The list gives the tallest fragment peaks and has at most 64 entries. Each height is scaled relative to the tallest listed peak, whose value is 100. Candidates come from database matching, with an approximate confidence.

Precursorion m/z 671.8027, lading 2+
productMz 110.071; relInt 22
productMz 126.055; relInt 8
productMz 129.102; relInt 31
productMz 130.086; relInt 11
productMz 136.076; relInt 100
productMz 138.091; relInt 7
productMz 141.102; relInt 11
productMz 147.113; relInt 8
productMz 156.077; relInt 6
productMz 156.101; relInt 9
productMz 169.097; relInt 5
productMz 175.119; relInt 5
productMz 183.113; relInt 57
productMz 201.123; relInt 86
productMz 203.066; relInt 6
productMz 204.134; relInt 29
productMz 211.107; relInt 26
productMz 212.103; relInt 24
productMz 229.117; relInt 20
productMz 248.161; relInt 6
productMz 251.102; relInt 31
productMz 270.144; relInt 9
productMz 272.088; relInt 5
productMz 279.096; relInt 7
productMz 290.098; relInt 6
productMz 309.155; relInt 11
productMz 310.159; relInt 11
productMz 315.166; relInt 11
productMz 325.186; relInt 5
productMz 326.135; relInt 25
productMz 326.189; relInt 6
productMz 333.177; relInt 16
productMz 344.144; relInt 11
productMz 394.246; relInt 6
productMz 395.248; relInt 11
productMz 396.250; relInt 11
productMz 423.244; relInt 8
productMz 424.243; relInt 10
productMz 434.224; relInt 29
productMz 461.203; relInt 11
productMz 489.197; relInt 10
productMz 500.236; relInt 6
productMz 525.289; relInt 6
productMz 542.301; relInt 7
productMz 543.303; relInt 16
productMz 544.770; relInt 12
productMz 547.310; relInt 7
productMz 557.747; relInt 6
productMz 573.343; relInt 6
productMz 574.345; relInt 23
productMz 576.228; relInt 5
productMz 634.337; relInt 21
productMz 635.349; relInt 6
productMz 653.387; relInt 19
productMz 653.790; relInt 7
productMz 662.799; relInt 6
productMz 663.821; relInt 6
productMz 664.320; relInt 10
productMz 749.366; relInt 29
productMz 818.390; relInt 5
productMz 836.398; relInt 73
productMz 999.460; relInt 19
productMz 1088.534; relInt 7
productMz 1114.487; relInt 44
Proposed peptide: EVDYSDSLTE(+57.02)K
Certainty: 75%
Not ruled out: none close
Peak labels:
ion	m/z
y1-H2O	129.10
y1-NH3	130.09
Imm-Y	136.08
y1	147.11
a2	201.12
int(SD)	203.07
b2-H2O	211.11
b2	229.12
int(YS)	251.10
int(SDS-H2O)	272.09
int(DY)	279.10
int(SDS)	290.10
y2-H2O	315.17
b3-H2O	326.14
y2	333.18
b3	344.14
y3	434.22
b4-H2O	489.20
y8^2	500.24
y4	547.31
y9^2	557.75
b5-H2O	576.23
y5	634.34
precursor-H2O^2	662.80
y6	749.37
y7-H2O	818.39
y7	836.40
y8	999.46
y9	1114.49

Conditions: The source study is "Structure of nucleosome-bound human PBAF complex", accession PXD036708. The sample analysed here came from Homo sapiens. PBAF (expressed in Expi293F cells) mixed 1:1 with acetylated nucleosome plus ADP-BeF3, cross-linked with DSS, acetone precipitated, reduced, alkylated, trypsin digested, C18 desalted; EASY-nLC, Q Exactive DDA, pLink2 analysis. The sample: strain: Expi293F; material: purified recombinant PBAF complex bound to acetylated nucleosome; treatment: DSS cross-linking with ADP-BeF3. The peptides result from digestion with trypsin. The instrument in this experiment was Q Exactive; ions were fragmented by HCD.